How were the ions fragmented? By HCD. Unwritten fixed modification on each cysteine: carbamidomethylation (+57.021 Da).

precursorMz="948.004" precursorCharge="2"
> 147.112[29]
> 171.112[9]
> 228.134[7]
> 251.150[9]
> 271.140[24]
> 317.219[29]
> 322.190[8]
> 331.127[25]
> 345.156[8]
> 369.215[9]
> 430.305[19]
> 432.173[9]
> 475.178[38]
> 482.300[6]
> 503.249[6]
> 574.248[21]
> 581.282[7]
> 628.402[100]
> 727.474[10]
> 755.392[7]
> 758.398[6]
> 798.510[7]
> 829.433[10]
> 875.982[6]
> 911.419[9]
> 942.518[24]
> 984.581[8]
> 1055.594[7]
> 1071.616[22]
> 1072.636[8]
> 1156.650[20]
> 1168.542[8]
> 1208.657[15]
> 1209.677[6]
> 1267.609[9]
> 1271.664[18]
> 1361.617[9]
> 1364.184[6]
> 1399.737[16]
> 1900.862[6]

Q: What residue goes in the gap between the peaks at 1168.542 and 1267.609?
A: The separation is 99.067, consistent with valine (V) at residue mass 99.068.

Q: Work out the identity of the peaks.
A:
- 147.11: y1
- 171.11: int AV
- 251.15: int LH
- 317.22: y3
- 331.13: int SQD
- 345.16: int SWA
- 369.22: int AVPT
- 430.31: y4
- 475.18: b4
- 482.30: int PTLGL
- 574.25: b5
- 628.40: y6
- 727.47: y7
- 798.51: y8
- 875.98: y16++
- 911.42: b8
- 984.58: y9
- 1071.62: y10
- 1168.54: b10
- 1267.61: b11

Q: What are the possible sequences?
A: [Carbamyl]-TSQDVLHSWAVPTLGLK
Estimated confidence: 99%
Lower-ranked matches: none

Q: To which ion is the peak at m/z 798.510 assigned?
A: m/z 798.510, ion y8, the last 8 residues (AVPTLGLK), charge 1+.